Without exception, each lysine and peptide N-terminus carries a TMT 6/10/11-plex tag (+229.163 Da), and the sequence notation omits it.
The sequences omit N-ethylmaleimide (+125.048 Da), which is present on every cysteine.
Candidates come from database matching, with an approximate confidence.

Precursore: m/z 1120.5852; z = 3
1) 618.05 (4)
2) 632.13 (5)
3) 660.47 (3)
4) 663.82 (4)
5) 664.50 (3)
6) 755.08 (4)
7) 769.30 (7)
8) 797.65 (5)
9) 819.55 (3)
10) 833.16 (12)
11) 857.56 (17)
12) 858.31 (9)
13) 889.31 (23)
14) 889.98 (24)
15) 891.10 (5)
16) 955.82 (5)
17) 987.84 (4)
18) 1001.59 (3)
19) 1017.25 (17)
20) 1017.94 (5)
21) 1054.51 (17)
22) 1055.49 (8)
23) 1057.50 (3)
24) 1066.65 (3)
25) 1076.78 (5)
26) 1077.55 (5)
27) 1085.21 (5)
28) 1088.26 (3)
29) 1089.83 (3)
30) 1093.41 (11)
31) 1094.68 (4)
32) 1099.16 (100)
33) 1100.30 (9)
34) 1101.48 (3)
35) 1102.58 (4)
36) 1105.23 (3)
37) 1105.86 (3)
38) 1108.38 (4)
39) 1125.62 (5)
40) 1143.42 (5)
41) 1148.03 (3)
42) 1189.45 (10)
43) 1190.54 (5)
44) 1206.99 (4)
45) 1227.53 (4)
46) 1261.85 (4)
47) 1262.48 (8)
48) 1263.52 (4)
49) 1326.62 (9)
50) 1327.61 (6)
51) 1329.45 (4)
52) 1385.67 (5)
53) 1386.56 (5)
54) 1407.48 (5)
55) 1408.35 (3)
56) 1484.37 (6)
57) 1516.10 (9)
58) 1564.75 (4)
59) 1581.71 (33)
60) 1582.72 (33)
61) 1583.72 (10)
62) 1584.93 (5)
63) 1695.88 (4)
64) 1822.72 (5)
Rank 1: M(ox)AVAAQEGDAHPLGALPVGTLINNVESEPGR at M+1, good, 90%
Molecular formula: C141[13C]4H237N40[15N]O48S
Monoisotopic mass: 3357.7190 Da
Explained intensity: 34%
Bond coverage: 9 of 30
Organism: Mus musculus
Measured neutral mass: 3358.734 Da (M+1 peak)
Order not fixed by the main ion series: M1-E7, G8-A10, P12-L13, G14-A15, P17-V18, G19-T20, L21-E28, P29-R31
Peaks accounted for:
1227.53 y11
1385.67 y13
1581.71 y15
1822.72 y18
1017.25 y20²⁺
1206.99 y24²⁺
1189.45 b10
1326.62 b11
663.82 b11²⁺
833.16 b15²⁺
889.31 b16²⁺
1066.65 b20²⁺
1516.10 b28²⁺
1190.54 b10 13C
1327.61 b11 13C
1386.56 y13 13C
1582.72 y15 13C

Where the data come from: Organism(s): Mus musculus. Peptides were generated by digestion with trypsin. Which instrument and fragmentation? LTQ Orbitrap Velos and CID. Expect fragment mass errors of up to 0.5 m/z.